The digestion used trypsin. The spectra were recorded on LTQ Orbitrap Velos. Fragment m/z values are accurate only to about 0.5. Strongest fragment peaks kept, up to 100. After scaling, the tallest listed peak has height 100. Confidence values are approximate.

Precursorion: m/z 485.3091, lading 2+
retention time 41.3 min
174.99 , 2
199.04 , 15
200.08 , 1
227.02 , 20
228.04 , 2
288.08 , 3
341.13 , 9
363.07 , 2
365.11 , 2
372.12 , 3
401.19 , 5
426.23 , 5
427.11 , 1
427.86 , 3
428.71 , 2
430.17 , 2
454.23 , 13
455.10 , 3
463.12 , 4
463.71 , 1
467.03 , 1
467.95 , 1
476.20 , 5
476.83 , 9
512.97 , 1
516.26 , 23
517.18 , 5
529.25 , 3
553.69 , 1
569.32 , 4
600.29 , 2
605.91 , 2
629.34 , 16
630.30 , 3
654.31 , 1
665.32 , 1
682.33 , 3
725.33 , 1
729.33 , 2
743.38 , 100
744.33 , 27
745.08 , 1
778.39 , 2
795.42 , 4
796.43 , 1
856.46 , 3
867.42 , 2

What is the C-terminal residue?
Arginine, symbol R.

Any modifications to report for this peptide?
Negative.

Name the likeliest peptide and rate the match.
LLNIDLLR - 99%

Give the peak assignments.
- a2, 199.04
- b2, 227.02
- y2, 288.08
- b3, 341.13
- y6++, 372.12
- y3, 401.19
- a4, 426.23
- b4, 454.23
- b4 13C, 455.10
- prec-H2O++, 476.20
- y4, 516.26
- y4 13C, 517.18
- b5, 569.32
- y5, 629.34
- y5 13C, 630.30
- b6, 682.33
- y6, 743.38
- y6 13C, 744.33
- b7-NH3, 778.39
- b7, 795.42
- b7 13C, 796.43
- y7, 856.46

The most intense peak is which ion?
The peak at m/z 743.38 is the ion y6, which here means the last 6 residues (NIDLLR), charge 1+.

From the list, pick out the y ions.
y2, y3, y4, y5, y6 and y7.